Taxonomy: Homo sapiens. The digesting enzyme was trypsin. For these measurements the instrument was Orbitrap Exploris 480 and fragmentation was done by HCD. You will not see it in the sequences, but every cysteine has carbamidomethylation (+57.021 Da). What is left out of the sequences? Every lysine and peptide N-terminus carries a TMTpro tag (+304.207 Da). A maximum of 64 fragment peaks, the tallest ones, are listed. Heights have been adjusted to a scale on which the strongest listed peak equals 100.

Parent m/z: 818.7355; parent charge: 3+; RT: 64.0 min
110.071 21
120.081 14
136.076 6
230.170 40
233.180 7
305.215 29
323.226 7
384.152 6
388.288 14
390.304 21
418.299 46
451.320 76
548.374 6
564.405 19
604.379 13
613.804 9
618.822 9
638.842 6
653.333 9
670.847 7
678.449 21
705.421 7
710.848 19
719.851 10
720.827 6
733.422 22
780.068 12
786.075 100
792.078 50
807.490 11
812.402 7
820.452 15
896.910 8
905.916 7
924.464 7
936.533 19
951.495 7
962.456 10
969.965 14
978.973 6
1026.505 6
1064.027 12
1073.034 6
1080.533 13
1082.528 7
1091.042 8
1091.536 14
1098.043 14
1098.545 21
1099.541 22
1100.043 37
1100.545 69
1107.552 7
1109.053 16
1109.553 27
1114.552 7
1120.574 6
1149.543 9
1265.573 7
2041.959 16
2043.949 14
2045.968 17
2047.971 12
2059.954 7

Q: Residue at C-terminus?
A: Lysine [K].

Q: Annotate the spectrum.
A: y(1) = 451.320, y(2) = 564.405, y(3) = 678.449, y(4) = 807.490, y(5) = 936.533, b(1) = 418.299, b(2) = 604.379, b(3) = 733.422, b(4) = 820.452, b(5) = 951.495, b(6) = 1080.533, b(7)²⁺ = 618.822, y(7)-H3PO4 = 1120.574, y(8)-H3PO4²⁺ = 638.842, y(11)-H3PO4²⁺ = 812.402, y(13)-H3PO4²⁺ = 969.965, b(8)-H3PO4²⁺ = 653.333, b(9)-H3PO4²⁺ = 710.848, b(12)-H3PO4²⁺ = 896.910, a(1) = 390.304, a(3) = 705.421, parent-H3PO4³⁺ = 786.075, intact tag = 305.215

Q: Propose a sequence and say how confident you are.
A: LWESMERS(ph)DEENLK
Est. probability: 0.99

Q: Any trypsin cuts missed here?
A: Yes, 1: after R7.

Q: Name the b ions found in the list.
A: b1, b2, b3, b4, b5, b6 and b7.